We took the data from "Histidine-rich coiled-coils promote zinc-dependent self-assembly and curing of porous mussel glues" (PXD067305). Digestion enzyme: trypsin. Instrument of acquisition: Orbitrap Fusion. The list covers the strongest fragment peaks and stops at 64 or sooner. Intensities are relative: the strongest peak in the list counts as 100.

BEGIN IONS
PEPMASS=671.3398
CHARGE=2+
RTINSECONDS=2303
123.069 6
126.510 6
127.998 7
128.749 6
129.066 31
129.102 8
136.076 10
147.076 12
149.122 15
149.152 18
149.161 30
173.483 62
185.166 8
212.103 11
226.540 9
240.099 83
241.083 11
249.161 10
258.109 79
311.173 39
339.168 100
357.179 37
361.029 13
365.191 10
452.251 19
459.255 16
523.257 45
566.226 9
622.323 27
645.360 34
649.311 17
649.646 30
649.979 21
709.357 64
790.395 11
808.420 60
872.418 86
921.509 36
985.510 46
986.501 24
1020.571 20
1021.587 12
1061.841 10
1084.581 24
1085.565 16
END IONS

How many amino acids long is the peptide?
Its length is 12 residues.

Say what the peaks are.
y3: 365.191
y5: 523.257
y6: 622.323
y7: 709.357
y8: 872.418
y9: 985.510
y10: 1084.581
b2: 258.109
b3: 357.179
y1-H2O: 129.102
y5-CH4SO: 459.255
y7-CH4SO: 645.360
y8-CH4SO: 808.420
y9-CH4SO: 921.509
y10-CH4SO: 1020.571
b2-H2O: 240.099
b2-NH3: 241.083
b3-H2O: 339.168
b4-H2O: 452.251
Y immonium: 136.076

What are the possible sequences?
EQVLYSVSAM(+15.99)AK - 99%

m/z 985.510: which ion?
The peak at m/z 985.510 comes from y9, that is, the last 9 residues (LYSVSAMAK), charge 1+.

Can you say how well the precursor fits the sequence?
Taking 671.3396 as the calculated m/z, the error equals +0.3 ppm.

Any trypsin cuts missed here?
It has none.

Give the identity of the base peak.
The annotation at m/z 339.168 is b3-H2O, which stands for the first 3 residues (EQV), charge 1+ after loss of water.